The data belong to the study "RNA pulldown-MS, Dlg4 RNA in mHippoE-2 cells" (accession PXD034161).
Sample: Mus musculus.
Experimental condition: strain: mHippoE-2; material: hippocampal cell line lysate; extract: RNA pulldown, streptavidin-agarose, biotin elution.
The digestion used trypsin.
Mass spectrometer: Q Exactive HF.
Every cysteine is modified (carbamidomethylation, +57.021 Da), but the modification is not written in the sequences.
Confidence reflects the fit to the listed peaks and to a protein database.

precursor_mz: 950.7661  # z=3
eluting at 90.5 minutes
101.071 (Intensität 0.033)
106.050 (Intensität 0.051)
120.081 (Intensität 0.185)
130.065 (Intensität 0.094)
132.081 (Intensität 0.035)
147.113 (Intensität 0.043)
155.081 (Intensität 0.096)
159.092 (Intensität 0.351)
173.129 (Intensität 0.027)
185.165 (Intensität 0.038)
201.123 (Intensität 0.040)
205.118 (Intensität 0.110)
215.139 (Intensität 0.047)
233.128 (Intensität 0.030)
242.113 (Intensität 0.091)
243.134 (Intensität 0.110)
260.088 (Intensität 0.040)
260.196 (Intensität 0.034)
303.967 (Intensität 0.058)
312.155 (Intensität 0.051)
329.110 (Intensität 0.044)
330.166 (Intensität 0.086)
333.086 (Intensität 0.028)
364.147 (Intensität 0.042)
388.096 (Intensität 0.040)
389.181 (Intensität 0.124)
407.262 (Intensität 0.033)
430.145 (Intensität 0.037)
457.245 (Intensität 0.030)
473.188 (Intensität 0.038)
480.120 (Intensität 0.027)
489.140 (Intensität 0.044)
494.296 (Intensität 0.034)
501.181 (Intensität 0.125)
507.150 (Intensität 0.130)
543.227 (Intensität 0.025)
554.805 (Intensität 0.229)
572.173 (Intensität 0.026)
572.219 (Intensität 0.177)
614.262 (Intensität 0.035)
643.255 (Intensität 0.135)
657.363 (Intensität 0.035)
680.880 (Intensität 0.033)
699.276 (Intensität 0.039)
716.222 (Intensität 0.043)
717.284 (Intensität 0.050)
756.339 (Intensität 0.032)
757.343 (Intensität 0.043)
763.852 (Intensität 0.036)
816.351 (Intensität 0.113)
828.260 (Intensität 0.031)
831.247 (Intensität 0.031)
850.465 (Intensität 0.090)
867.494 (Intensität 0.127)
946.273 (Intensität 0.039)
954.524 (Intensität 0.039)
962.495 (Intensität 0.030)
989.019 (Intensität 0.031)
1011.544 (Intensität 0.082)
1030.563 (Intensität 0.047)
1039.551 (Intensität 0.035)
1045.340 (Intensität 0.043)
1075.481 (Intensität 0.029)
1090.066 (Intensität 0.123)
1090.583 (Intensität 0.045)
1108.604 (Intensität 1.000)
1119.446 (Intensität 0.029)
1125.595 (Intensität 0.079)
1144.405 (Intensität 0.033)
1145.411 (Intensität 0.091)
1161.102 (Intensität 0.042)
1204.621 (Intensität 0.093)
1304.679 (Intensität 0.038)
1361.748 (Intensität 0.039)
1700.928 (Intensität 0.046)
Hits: {"DGSSCPIVM[+15.9949]CGDFNSVPGSPLYSFIK": "high, 99%"}
PTMs: oxidation on M9 | Formula: C124H188N30O41S3 | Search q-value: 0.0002 | Measured neutral mass: 2849.276 Da | Order not fixed by the main ion series: D1-S3, S4-C5, P6-I7, M9-V16, P20-L21
Fragment ions:
- F immonium, 120.081
- y1, 147.113
- int(PG), 155.081
- int(PGS), 242.113
- b3, 260.088
- y2, 260.196
- b4-H2O, 329.110
- int(CGD), 333.086
- y3, 407.262
- int(PIVM[+15.9949]), 457.245
- int(M[+15.9949]CGD), 480.120
- b5-H2O, 489.140
- y4, 494.296
- b5, 507.150
- y10++, 554.805
- y5, 657.363
- b7-H2O, 699.276
- b7, 717.284
- b8, 816.351
- y7-NH3, 850.465
- y7, 867.494
- y8, 954.524
- y9, 1011.544
- y10-H2O, 1090.583
- y10, 1108.604